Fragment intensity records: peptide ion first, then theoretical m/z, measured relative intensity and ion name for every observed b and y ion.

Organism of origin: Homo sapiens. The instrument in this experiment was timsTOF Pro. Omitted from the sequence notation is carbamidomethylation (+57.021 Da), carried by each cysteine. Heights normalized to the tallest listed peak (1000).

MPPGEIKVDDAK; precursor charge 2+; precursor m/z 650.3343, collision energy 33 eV
- 229.101; 1000 (b2)
- 326.153; 211 (b3)
- 333.177; 842 (y3)
- 547.272; 232 (y5)
- 675.367; 242 (y6)
- 788.451; 116 (y7)
- 974.515; 368 (y9)
- 1071.568; 95 (y10)
- 1168.621; 116 (y11)

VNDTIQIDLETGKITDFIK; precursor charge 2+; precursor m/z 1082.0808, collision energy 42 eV
- 260.197; 159 (y2)
- 407.265; 317 (y3)
- 430.193; 714 (b4)
- 522.292; 143 (y4)
- 736.424; 159 (y6)
- 784.420; 1000 (b7)
- 899.447; 540 (b8)
- 1141.573; 143 (b10)
- 1427.738; 159 (b13)

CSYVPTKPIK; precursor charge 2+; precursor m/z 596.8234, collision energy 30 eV
- 248.070; 558 (b2)
- 357.250; 684 (y3)
- 411.133; 895 (b3)
- 485.345; 474 (y4)
- 510.202; 105 (b4)
- 586.392; 326 (y5)
- 607.254; 137 (b5)
- 683.445; 1000 (y6)
- 782.513; 726 (y7)
- 945.577; 379 (y8)
- 1032.609; 432 (y9)

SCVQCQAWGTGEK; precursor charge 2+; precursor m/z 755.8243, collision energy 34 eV
- 248.070; 675 (b2)
- 333.177; 1000 (y3)
- 347.138; 351 (b3)
- 434.225; 416 (y4)
- 475.197; 649 (b4)
- 491.246; 870 (y5)
- 635.228; 286 (b5)
- 677.325; 857 (y6)
- 748.362; 117 (y7)
- 763.286; 831 (b6)
- 834.323; 442 (b7)
- 876.421; 701 (y8)
- 1020.403; 571 (b8)
- 1036.452; 701 (y9)
- 1164.510; 597 (y10)
- 1263.579; 493 (y11)
- 1364.536; 117 (b12)

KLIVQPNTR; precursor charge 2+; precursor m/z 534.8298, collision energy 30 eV
- 355.270; 109 (b3)
- 390.210; 84 (y3)
- 454.339; 412 (b4)
- 487.262; 706 (y4)
- 582.397; 386 (b5)
- 615.321; 866 (y5)
- 714.389; 1000 (y6)
- 827.473; 706 (y7)
- 894.541; 177 (b8)
- 940.557; 782 (y8)

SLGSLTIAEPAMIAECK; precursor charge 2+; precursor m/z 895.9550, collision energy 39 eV
- 458.261; 1000 (b5)
- 507.223; 625 (y4)
- 559.309; 328 (b6)
- 620.307; 672 (y5)
- 872.472; 844 (b9)
- 1048.480; 703 (y9)
- 1119.517; 922 (y10)
- 1232.601; 562 (y11)
- 1333.649; 297 (y12)

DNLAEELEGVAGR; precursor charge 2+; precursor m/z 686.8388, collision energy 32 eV
- 230.077; 637 (b2)
- 232.140; 814 (y2)
- 303.178; 1000 (y3)
- 343.161; 629 (b3)
- 402.246; 331 (y4)
- 414.198; 557 (b4)
- 459.267; 758 (y5)
- 543.241; 355 (b5)
- 588.310; 234 (y6)
- 672.284; 371 (b6)
- 701.394; 709 (y7)
- 785.368; 323 (b7)
- 830.437; 726 (y8)
- 914.410; 290 (b8)
- 959.479; 791 (y9)
- 971.432; 145 (b9)
- 1030.516; 879 (y10)
- 1070.500; 73 (b10)
- 1141.537; 314 (b11)
- 1143.600; 202 (y11)

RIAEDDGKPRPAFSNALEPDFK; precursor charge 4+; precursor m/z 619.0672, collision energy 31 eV
- 294.181; 676 (y2)
- 470.272; 423 (b4)
- 506.261; 451 (y4)
- 618.328; 817 (b11^2)
- 619.806; 591 (y11^2)
- 635.304; 704 (y5)
- 700.326; 676 (b6)
- 727.381; 1000 (b13^2)
- 748.388; 718 (y6)
- 770.897; 676 (b14^2)
- 819.425; 423 (y7)
- 827.918; 366 (b15^2)

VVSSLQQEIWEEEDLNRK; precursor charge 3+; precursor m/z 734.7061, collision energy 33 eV
- 265.674; 322 (y4^2)
- 286.176; 255 (b3)
- 417.257; 163 (y3)
- 486.292; 327 (b5)
- 530.341; 375 (y4)
- 609.791; 303 (y9^2)
- 614.351; 43 (b6)
- 645.368; 106 (y5)
- 730.854; 173 (y11^2)
- 742.409; 260 (b7)
- 774.410; 106 (y6)
- 858.913; 197 (y13^2)
- 903.453; 48 (y7)
- 915.455; 500 (y14^2)
- 958.971; 375 (y15^2)
- 984.536; 221 (b9)
- 1002.487; 1000 (y16^2)
- 1032.496; 197 (y8)
- 1052.021; 298 (y17^2)
- 1218.575; 173 (y9)
- 1331.659; 269 (y10)